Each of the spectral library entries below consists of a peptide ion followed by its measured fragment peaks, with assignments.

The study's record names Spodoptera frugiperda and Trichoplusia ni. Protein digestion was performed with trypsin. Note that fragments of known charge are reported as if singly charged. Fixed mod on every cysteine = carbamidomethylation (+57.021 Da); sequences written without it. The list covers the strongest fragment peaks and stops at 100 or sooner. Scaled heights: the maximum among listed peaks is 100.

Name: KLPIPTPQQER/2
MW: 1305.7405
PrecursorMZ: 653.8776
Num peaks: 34
122.480 2
129.102 22
146.987 2
150.761 2
175.120 4 y1
183.149 16 internal LP-CO
198.257 3
199.108 4 internal PT
211.144 5 internal LP
224.175 3 b2-H2O
225.043 3
239.095 4
245.419 3
285.237 3
299.062 3
315.144 3
329.173 3 y5(2+)
355.070 5
357.070 5
359.030 5
360.030 6
361.027 21
368.649 3
428.220 18 y7(2+)
431.086 9
610.375 4
657.334 10 y5
707.833 3
781.831 3
838.414 3 y7-NH3
855.432 100 y7
968.526 6 y8
1065.572 68 y9
1079.555 4
Match confidence: 99%

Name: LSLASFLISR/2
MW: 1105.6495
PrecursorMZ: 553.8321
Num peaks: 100
110.071 18
112.087 2 R-NH3 immonium
116.071 2
120.081 39 F immonium
125.107 6
128.107 2
129.066 2
129.102 22
130.086 14
136.076 29
141.102 10
143.118 2
147.112 22
155.118 7
156.077 2
156.103 2
157.134 21 internal LA-CO
158.093 7 y1-NH3
159.076 10 internal AS
159.090 2
169.097 11
169.134 2
171.077 9
171.112 3
173.128 82 a2
174.055 3
175.119 42 y1
183.055 6
183.113 16 b2-H2O
183.150 6
185.129 12 internal LA
185.165 3
187.071 11
197.128 8
199.108 2
199.180 10 internal LI-CO
201.123 82 b2
207.112 4 internal SF-CO
211.107 3
211.144 5
213.087 2
215.139 6
217.082 2
219.080 8
225.124 2
226.119 2
227.176 10 internal LI
228.134 2
229.117 9
233.165 7 internal FL-CO
235.108 6 internal SF
240.134 11
242.149 2
243.134 2
244.092 8
245.124 10 y2-NH3
247.074 5
247.144 2
249.070 2
249.159 2
261.159 7 internal FL
262.150 12 y2
272.161 8 internal SLA
286.139 7
288.135 7
296.197 29 b3-H2O
314.208 9 b3
326.688 3
341.183 3
348.192 10 internal SFL
349.171 3
357.177 10
358.208 5 y3-NH3
361.199 3
369.177 2
371.188 2
375.234 15 y3
391.237 2
419.228 5 internal LASF
463.181 2
470.254 5
480.241 6
488.237 12
488.319 26 y4
517.317 3
576.217 2
609.290 21
623.314 3
630.400 6
635.387 29 y5
704.411 2 y6-H2O
722.425 89 y6
759.464 2
775.441 8 y7-H2O
793.455 100 y7
835.419 3
906.536 52 y8
975.569 5 y9-H2O
993.574 49 y9
1003.567 2
Match confidence: 99%

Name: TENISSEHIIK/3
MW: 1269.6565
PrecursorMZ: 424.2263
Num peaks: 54
120.081 10
120.837 3
125.866 4
129.102 20 y1-H2O
130.086 8 y1-NH3
136.076 5
140.071 32
141.101 5
147.113 29 y1
155.118 9
157.097 4
164.199 4
168.066 18
171.296 4
173.129 4
178.211 19
183.113 7
185.093 25
187.144 5 y3(2+)
187.197 4
199.050 8
200.139 73
203.103 96 a2
213.087 6 b2-H2O
226.081 7
228.134 6
231.098 24 b2
244.092 8
249.101 5
257.161 6
260.197 18 y2
267.109 6
303.178 18
345.140 10 b3
363.711 8 y6(2+)
394.133 6
407.230 7 y7(2+)
407.726 5
416.257 6
441.174 41 internal SSEH
467.224 6 internal SEHI
510.342 9 y4
512.764 6
513.316 8
526.266 8
554.256 55
667.343 22
703.450 6
726.418 20 y6
733.428 8
813.451 100 y7
813.611 8
815.431 6
936.511 8
Match confidence: 99%

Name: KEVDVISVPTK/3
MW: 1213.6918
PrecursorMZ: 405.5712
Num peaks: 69
120.081 7
129.102 21 y1-H2O
130.065 30
147.113 25 y1
151.280 3
158.092 9
159.077 4
159.091 8
173.128 4
175.119 52
178.233 15
181.318 4
182.921 3
183.149 16
185.090 9
185.148 3
185.165 13
187.087 5
199.107 7
199.181 6
200.005 4
207.112 35
211.143 6
215.138 6
248.160 15 y2
249.197 4
251.152 5
270.125 6
276.146 5
280.166 4
294.156 47
298.177 7
319.173 100
327.206 6 y3-H2O
331.208 6
345.213 86 y3
347.194 5
349.695 65
375.233 16
388.188 6
395.217 40
401.215 54
407.241 16
426.238 8
434.202 60
442.756 5
444.285 5 y4
451.757 53
462.218 7
472.245 25 b4
504.276 8
505.239 13
514.299 16
531.314 17 y5
533.283 18
543.317 6 a5
544.798 7
571.312 39 b5
575.309 13
585.337 8
597.287 8
600.312 9
601.331 89
633.322 8
634.333 8
698.385 42
708.346 6
961.599 5
971.547 8
Match confidence: 99%